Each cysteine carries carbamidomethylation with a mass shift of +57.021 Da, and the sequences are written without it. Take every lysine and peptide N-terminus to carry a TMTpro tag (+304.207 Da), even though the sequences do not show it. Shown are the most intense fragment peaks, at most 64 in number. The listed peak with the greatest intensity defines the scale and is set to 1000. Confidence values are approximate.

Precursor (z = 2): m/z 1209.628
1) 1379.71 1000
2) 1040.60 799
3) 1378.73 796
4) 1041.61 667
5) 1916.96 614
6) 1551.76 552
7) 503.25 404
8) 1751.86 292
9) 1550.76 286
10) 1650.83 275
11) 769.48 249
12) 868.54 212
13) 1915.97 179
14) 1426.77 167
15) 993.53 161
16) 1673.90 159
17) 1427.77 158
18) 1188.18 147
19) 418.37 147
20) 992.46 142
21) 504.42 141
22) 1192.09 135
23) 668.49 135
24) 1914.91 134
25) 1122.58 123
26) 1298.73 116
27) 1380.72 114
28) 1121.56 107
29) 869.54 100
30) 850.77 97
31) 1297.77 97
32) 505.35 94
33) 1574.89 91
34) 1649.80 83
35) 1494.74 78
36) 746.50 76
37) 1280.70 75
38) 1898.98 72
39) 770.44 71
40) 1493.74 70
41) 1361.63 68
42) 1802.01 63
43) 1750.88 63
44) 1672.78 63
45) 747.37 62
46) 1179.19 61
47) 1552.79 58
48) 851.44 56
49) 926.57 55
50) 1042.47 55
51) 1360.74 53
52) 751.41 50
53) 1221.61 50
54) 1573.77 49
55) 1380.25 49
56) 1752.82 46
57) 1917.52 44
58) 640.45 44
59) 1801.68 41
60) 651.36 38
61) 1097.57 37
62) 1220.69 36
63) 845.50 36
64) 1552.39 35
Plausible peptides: {"LSYTVGDGTVEFVQDGATVR": "high, 99%"}
Chemical formula: C100[13C]7H169N25[15N]2O36
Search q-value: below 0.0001
Stretches of unproven order: Q14-D15, G16-R20
Annotation:
1) 1379.71 1000 [?]
2) 1040.60 799 [b7]
3) 1378.73 796 [y13]
4) 1041.61 667 [b7 M+1]
5) 1916.96 614 [?]
6) 1551.76 552 [?]
7) 503.25 404 [y5]
8) 1751.86 292 [?]
9) 1550.76 286 [y15]
10) 1650.83 275 [?]
11) 769.48 249 [b4]
12) 868.54 212 [b5]
13) 1915.97 179 [b15]
14) 1426.77 167 [b11]
15) 993.53 161 [?]
16) 1673.90 159 [?]
17) 1427.77 158 [b11 M+1]
18) 1188.18 147 [?]
19) 418.37 147 [b1]
20) 992.46 142 [y9]
21) 504.42 141 [y5 M+1]
22) 1192.09 135 [?]
23) 668.49 135 [b3]
24) 1914.91 134 [?]
25) 1122.58 123 [?]
26) 1298.73 116 [?]
27) 1380.72 114 [?]
28) 1121.56 107 [y10]
29) 869.54 100 [b5 M+1]
30) 850.77 97 [?]
31) 1297.77 97 [b10]
32) 505.35 94 [b2]
33) 1574.89 91 [?]
34) 1649.80 83 [y16]
35) 1494.74 78 [y14 M+1]
36) 746.50 76 [y7]
37) 1280.70 75 [b10-NH3]
38) 1898.98 72 [b15-NH3]
39) 770.44 71 [b4 M+1]
40) 1493.74 70 [y14]
41) 1361.63 68 [y13-NH3]
42) 1802.01 63 [?]
43) 1750.88 63 [y17]
44) 1672.78 63 [b13]
45) 747.37 62 [?]
46) 1179.19 61 [?]
47) 1552.79 58 [?]
48) 851.44 56 [?]
49) 926.57 55 [?]
50) 1042.47 55 [?]
51) 1360.74 53 [y13-H2O]
52) 751.41 50 [b4-H2O]
53) 1221.61 50 [?]
54) 1573.77 49 [b12]
55) 1380.25 49 [?]
56) 1752.82 46 [?]
57) 1917.52 44 [?]
58) 640.45 44 [a3]
59) 1801.68 41 [?]
60) 651.36 38 [b3-NH3]
61) 1097.57 37 [b8]
62) 1220.69 36 [y11]
63) 845.50 36 [y8]
64) 1552.39 35 [?]

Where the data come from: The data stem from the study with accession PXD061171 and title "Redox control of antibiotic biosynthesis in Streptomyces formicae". The origin of the sample is Streptomyces formicae. The sample: material: whole-cell biomass; medium: SFM agar; time: 5 days growth. The proteins were cleaved with trypsin. These are CID spectra acquired on Orbitrap Eclipse. Expect fragment mass errors of up to 0.5 m/z.